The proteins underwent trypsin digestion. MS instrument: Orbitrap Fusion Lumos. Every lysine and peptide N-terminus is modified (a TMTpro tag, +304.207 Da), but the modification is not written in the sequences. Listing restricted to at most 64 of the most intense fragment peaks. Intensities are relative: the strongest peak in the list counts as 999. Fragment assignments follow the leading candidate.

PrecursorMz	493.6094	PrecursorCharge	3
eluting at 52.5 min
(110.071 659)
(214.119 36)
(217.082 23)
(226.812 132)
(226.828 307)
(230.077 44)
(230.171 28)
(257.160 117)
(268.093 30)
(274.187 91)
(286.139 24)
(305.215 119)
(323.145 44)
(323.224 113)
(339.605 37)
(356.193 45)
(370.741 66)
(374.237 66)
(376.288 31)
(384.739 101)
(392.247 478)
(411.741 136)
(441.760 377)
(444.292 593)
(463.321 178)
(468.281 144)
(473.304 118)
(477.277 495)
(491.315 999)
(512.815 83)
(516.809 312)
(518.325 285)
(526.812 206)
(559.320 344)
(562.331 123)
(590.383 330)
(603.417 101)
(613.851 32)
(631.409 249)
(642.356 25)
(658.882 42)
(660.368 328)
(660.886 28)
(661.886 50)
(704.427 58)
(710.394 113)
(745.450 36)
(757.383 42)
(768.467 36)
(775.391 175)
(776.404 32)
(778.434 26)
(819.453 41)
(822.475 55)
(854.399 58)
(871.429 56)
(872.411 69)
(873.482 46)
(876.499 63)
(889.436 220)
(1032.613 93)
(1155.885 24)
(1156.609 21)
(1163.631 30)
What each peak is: b2 = 491.315, y4 = 444.292, b1 = 392.247, y5 = 559.320, b3 = 590.383, y6 = 660.368, y8 = 889.436, a2 = 463.321, y7 = 775.391, tag ion = 305.215, b2-H2O = 473.304, y2-NH3 = 257.160, y2 = 274.187, y8-NH3 = 872.411, b4 = 704.427, y8-H2O = 871.429, ND internal = 230.077, y7-H2O = 757.383, b5 = 819.453, VN internal = 214.119, y6-H2O = 642.356, DGI internal = 286.139, DT internal = 217.082
Possible identities:
* SVVNDTDGIVR - 99%
PTMs: only the fixed ones
Elemental formula: C56[13C]7H108N16[15N]2O22
Precursor error: +0.2 ppm
Matched intensity: 48%
Cleavages seen: 8 of 10
Neutral mass: 1477.806 Da
Stretches of unproven order: G8-I9, V10-R11